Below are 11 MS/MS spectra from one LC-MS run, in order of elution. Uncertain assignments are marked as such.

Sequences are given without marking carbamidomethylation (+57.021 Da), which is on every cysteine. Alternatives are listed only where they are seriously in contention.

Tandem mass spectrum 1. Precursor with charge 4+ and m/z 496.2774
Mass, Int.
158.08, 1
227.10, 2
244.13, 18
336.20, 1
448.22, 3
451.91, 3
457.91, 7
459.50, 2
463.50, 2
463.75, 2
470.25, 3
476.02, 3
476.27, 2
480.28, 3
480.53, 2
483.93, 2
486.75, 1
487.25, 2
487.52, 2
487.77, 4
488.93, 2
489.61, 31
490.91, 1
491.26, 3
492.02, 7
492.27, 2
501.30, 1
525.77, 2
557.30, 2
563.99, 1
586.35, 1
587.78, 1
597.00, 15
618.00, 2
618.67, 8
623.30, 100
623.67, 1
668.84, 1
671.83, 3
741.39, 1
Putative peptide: KAGM(ox)THIVRDVEKPGSKL - possible
Identified fragments: 451.91 [b12+++], 480.28 [prec-CH4SO++++], 480.53 [prec-CH4SO++++ iso1], 492.02 [prec-NH3++++], 492.27 [prec-NH3++++ iso1], 501.30 [y5], 618.67 [y17+++], 668.84 [b12-NH3++], 741.39 [b13++]

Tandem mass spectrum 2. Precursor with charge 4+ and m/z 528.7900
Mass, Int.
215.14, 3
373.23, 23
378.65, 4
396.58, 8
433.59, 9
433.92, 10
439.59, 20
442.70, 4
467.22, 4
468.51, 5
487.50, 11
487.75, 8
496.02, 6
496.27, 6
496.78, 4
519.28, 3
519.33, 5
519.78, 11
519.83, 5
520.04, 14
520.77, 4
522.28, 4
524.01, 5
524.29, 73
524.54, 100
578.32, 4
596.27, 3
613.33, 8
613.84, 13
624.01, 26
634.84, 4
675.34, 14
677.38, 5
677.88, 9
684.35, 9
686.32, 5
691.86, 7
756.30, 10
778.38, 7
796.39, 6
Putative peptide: ELPRGAGDEGKKESKIERL - possible
Identified fragments: 215.14 [a2], 373.23 [y6++], 396.58 [y10+++], 439.59 [y11+++], 524.29 [prec-H2O++++], 524.54 [prec-NH3++++], 624.01 [y17+++], 675.34 [b13-H2O++], 684.35 [b13++], 778.38 [b8-H2O], 796.39 [b8]

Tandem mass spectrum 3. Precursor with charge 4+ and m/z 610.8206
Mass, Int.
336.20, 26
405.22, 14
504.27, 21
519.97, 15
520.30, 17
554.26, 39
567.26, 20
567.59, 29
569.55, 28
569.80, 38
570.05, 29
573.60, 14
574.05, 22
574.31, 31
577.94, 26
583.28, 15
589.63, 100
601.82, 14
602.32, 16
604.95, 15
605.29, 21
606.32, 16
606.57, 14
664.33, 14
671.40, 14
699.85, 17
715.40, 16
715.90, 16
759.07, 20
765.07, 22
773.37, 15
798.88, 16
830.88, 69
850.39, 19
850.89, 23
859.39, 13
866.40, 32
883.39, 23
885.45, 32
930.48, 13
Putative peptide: AREPENADKTAKAKGSDLRVHF - probable
Mods: none
Taxon: Chlamydomonas reinhardtii
Identified fragments: 336.20 [y5++], 504.27 [b14+++], 519.97 [y14+++], 520.30 [y14+++ iso1], 583.28 [b5], 606.32 [prec-H2O++++], 606.57 [prec-H2O++++ iso1], 671.40 [y5], 715.40 [y13++], 715.90 [y13++ iso1], 759.07 [b21+++], 883.39 [b8], 885.45 [b17++], 930.48 [y8]

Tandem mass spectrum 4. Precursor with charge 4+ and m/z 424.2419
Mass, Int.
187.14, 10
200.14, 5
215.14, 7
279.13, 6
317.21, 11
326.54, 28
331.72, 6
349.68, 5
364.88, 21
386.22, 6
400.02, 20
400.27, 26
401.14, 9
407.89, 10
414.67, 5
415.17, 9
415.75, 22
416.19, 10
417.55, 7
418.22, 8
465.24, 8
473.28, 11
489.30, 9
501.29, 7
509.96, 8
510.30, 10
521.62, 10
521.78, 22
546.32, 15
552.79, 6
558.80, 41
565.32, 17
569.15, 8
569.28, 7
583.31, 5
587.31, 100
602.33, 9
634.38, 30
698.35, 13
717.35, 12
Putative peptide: RRQKPTPLDEARGGL - probable
Mods: none
Identified fragments: 326.54 [b8+++], 364.88 [b9+++], 407.89 [b10+++], 473.28 [y5], 489.30 [b8++], 521.62 [b14+++], 565.32 [prec+++], 602.33 [y6], 717.35 [y7]

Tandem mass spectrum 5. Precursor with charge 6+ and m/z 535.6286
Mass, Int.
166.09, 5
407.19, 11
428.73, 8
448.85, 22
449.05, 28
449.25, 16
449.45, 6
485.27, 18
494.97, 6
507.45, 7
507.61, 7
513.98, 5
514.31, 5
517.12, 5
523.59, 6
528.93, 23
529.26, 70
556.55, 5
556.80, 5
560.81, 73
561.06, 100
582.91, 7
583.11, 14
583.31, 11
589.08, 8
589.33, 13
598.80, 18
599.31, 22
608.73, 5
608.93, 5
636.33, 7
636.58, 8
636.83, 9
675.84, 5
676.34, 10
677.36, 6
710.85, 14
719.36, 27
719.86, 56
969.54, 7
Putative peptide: GLKGAKDADLPITKGPQTTGENGKGGSVRSRL - possible
Identified fragments: 428.73 [b9++], 485.27 [b10++], 514.31 [y4-NH3], 677.36 [y20+++], 969.54 [b10]

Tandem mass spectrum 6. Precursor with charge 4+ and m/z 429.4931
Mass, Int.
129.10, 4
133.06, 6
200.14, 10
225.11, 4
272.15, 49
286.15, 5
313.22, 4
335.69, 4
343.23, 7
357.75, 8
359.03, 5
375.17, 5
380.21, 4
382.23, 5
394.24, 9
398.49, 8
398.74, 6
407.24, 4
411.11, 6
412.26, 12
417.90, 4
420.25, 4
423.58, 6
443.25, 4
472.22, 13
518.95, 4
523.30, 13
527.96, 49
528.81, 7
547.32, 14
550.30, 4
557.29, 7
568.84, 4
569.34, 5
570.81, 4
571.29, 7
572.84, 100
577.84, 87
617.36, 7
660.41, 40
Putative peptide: IM(ox)NPVVESDKKRAVL - probable
Mods: oxidation on M2
Taxon: Chlamydomonas reinhardtii
Identified fragments: 357.75 [y6++], 375.17 [b3], 382.23 [y10+++], 472.22 [b4], 523.30 [y9++], 571.29 [b5], 572.84 [y10++]

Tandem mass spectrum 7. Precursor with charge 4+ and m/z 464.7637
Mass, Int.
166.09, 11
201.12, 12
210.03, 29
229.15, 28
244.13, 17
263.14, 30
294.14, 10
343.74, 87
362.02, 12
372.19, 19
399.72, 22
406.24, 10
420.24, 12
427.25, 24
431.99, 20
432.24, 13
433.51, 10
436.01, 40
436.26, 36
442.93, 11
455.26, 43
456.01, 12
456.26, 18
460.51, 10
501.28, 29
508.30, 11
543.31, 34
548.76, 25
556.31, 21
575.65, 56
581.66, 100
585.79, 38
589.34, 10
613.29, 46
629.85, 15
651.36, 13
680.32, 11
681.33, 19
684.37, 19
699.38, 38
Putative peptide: DLQREKAEAEKRAAKL - probable
Mods: none
Taxon: Chlamydomonas reinhardtii
Identified fragments: 201.12 [a2], 343.74 [y6++], 436.01 [y15++++], 436.26 [y15++++ iso1], 460.51 [prec-NH3++++], 508.30 [y9++], 543.31 [y14+++], 575.65 [b15+++], 585.79 [b10++]

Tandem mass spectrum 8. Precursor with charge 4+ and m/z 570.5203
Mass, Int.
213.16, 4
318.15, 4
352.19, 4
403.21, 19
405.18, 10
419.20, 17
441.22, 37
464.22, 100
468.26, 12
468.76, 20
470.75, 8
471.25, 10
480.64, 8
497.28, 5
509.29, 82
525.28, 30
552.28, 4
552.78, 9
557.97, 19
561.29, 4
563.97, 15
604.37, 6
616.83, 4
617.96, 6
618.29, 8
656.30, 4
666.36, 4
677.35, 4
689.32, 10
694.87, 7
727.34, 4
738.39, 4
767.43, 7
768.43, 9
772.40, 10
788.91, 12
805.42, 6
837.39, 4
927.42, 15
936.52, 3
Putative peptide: VNVDPEKM(ox)DAAIRENDGKDF - probable
Mods: oxidation on M8
Taxon: Chlamydomonas reinhardtii
Identified fragments: 525.28 [b5], 617.96 [y16+++], 618.29 [y16+++ iso1], 656.30 [y17+++], 689.32 [y18+++], 727.34 [y19+++], 927.42 [b17-NH3++]

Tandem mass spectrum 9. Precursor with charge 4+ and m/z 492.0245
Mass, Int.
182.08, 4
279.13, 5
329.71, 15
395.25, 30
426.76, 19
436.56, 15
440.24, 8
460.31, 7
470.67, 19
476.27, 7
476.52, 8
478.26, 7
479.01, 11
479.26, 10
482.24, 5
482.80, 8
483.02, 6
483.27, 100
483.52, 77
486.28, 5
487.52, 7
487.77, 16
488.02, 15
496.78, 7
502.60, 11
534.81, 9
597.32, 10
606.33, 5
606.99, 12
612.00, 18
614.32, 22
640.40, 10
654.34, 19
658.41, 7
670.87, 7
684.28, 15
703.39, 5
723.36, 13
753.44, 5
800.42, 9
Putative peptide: KVTGHENLLSNNPTLSKL - probable
Mods: none
Identified fragments: 329.71 [y6++], 436.56 [b12+++], 440.24 [b8++], 460.31 [y4], 478.26 [y9-H2O++], 487.52 [prec-H2O++++], 487.77 [prec-NH3++++], 488.02 [prec-NH3++++ iso1], 496.78 [b9++], 502.60 [b14+++], 534.81 [y10-H2O++], 597.32 [b11++], 612.00 [b17+++], 640.40 [y6-H2O], 654.34 [b12++], 658.41 [y6]

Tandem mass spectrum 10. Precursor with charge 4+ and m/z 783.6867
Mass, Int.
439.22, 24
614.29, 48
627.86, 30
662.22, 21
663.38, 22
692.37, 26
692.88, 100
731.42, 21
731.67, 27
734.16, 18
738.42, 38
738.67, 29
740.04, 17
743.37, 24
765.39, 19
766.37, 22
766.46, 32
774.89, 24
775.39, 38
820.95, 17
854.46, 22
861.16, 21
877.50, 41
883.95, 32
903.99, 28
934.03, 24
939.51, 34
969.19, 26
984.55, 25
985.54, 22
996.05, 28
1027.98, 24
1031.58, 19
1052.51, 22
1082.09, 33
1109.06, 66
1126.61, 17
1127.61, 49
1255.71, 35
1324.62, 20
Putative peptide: IIGDRQTGKTAIAVDTILNQKGKGVICVY - probable
Mods: only the fixed ones
Taxon: Chlamydomonas reinhardtii
Identified fragments: 627.86 [b12++], 663.38 [b13++], 820.95 [b16++], 854.46 [y15++], 877.50 [b17++], 903.99 [y16++], 934.03 [b18++], 939.51 [y17++], 969.19 [y27+++], 996.05 [y18++], 1031.58 [y19++], 1082.09 [y20++]

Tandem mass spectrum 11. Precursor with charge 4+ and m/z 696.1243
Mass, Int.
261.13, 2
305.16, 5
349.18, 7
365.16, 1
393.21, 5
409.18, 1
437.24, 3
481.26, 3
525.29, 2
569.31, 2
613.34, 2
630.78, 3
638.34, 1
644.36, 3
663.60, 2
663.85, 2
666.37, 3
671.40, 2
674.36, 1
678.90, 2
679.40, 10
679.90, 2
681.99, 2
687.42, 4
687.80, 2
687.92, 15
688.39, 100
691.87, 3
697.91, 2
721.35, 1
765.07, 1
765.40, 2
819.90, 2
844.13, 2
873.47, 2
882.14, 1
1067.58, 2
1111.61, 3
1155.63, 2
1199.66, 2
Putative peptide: HDSILAGKDTSSLDAAIRAALADGKATL - possible
Identified fragments: 671.40 [y14++], 691.87 [prec-NH3++++], 765.07 [b23+++], 765.40 [b23+++ iso1], 882.14 [y27+++]

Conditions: The sample was prepared from Chlamydomonas reinhardtii. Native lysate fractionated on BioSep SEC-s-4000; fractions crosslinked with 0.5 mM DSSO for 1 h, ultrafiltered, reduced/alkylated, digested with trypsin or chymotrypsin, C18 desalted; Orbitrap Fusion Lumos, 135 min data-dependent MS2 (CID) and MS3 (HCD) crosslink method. Conditions of this sample: run type: fraction series; strain: UTEX 90; material: whole-cell native extract; treatment: DSSO crosslinking (0.5 mM, 1 hour); extract: size exclusion chromatography fraction of native extract; fraction: SEC fraction 14. The digestion used chymotrypsin. Mass spectrometer Orbitrap Fusion Lumos, fragmentation CID.